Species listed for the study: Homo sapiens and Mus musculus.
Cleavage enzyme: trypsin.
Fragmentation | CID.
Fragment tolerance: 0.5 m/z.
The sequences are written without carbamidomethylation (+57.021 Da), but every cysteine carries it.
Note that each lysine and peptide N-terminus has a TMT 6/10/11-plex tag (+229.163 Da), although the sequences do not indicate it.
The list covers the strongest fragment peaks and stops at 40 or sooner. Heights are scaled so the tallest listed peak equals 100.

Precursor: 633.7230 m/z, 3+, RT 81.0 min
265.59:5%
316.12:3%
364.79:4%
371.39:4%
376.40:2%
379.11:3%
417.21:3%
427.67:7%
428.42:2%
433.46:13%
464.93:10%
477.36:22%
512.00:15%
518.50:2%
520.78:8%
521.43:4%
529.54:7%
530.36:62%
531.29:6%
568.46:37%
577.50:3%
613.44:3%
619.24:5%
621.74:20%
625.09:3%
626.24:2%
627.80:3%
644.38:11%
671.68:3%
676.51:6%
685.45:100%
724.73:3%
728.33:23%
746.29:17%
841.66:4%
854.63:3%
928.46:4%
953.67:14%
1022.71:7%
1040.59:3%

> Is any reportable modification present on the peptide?
No, none.

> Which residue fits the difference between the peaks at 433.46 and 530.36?
Between the peaks lies a gap of 96.90, matching proline (P), for which the residue mass is 97.05.

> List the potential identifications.
- SILTPLVSLDTPGK, probability 0.99

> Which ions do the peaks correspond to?
y1 (376.40); y2 (433.46); y3 (530.36); y5 (746.29); b4 (644.38); b6 (854.63); b7 (953.67); b7++ (477.36); b8 (1040.59); b8++ (520.78); b9++ (577.50); b11++ (685.45); y4-H2O (613.44); y5-H2O (728.33); y7-H2O++ (464.93); b8-H2O (1022.71); b8-H2O++ (512.00); b9-H2O++ (568.46); b11-H2O++ (676.51); y3 isotope (531.29)